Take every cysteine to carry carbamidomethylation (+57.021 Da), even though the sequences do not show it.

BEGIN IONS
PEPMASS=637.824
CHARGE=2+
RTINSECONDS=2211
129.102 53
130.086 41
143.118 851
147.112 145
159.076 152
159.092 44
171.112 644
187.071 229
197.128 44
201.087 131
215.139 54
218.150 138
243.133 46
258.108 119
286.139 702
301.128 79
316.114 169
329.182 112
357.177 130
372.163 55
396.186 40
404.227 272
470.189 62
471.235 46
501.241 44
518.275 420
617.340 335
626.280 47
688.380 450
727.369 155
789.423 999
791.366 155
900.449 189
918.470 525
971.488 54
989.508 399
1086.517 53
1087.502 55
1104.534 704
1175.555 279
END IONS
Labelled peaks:
147.112	y_1
218.150	y_2
404.227	y_3
518.275	y_4
617.340	y_5
688.380	y_6
789.423	y_7
918.470	y_8
989.508	y_9
1104.534	y_10
1175.555	y_11
171.112	b_2
286.139	b_3
357.177	b_4
129.102	y_1-H2O
130.086	y_1-NH3
501.241	y_4-NH3
900.449	y_8-H2O
971.488	y_9-H2O
1086.517	y_10-H2O
1087.502	y_10-NH3
143.118	a_2
329.182	a_4
159.076	int. AD-CO
187.071	int. AD
201.087	int. AE
258.108	int. ADA
301.128	int. NW
316.114	int. DAE
372.163	int. NWA
471.235	int. AVNW
159.092	imm W
ID: VADAETAVNWAK
Reliability: high, 99%
Not ruled out: none
Formula: C56H87N15O19; Cleavages seen: 11 of 11; Protein match: CFEM domain-containing protein (SMACR_07261, A0A8S8ZM81); Protein positions: 73-84; Taxon: Sordaria macrospora; Observed mass: 1273.633 Da; Cleavage: one end was not made by the enzyme; Order taken from the database: none

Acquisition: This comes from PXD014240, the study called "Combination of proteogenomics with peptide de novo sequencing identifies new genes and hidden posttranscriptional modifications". The specimen is from Sordaria macrospora. Conditions of this sample: strain: R19027 (wild type); genotype: wild type; genome: PRJNA391581; material: mycelium; time: 7 days; medium: BMM liquid medium; method: trypsin digestion, pH 8. Proteolysis was carried out with trypsin.